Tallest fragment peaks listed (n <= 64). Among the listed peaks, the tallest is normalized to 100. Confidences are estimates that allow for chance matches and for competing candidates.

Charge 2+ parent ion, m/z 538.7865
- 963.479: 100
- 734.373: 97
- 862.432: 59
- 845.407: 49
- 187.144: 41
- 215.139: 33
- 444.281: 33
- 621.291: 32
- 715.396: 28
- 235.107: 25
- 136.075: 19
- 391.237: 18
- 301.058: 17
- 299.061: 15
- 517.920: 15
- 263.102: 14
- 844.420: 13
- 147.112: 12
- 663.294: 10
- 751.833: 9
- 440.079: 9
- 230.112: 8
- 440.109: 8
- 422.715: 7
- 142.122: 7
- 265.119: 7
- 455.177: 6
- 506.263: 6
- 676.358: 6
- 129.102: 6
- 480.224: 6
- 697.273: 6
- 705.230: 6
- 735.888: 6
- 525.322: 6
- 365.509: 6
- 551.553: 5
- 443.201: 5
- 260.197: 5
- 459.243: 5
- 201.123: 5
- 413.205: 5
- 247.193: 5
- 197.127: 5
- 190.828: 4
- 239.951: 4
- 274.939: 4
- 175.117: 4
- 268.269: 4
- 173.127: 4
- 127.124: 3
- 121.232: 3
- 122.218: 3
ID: ITQLDDMIK (confidence 50%) or ITQIDDMIK (confidence 50%)
Leucine and isoleucine cannot be told apart here.
Observed mass: 1075.558 Da
Interpreted peaks (best match):
y1 +K: 147.112
y2 +I: 260.197
y3 +M: 391.237
y4 +D: 506.263
y5 +D: 621.291
y6 +L: 734.373
y7 +Q: 862.432
y8 +T: 963.479
b2 +IT: 215.139
y1-H2O: 129.102
y7-H2O: 844.420
y7-NH3: 845.407
y7-H2O++: 422.715
b2-H2O: 197.127
a2: 187.144
TQ internal: 230.112

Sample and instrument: The sample was taken from Arabidopsis thaliana. Soluble leaf proteins immunoprecipitated with anti-YFP µMACS beads; TCA precipitation, microwave trypsin digestion, optional Phoenix cleanup; nanoAcquity C18 90-min gradient, Q Exactive DDA top12 HCD; MaxQuant. Recorded for this sample: strain: Col-0; extract: anti-YFP co-immunoprecipitate. The protein sample was treated with trypsin for digestion. Spectra from Q Exactive. The software merged each recognised isotope cluster into one peak at charge 1.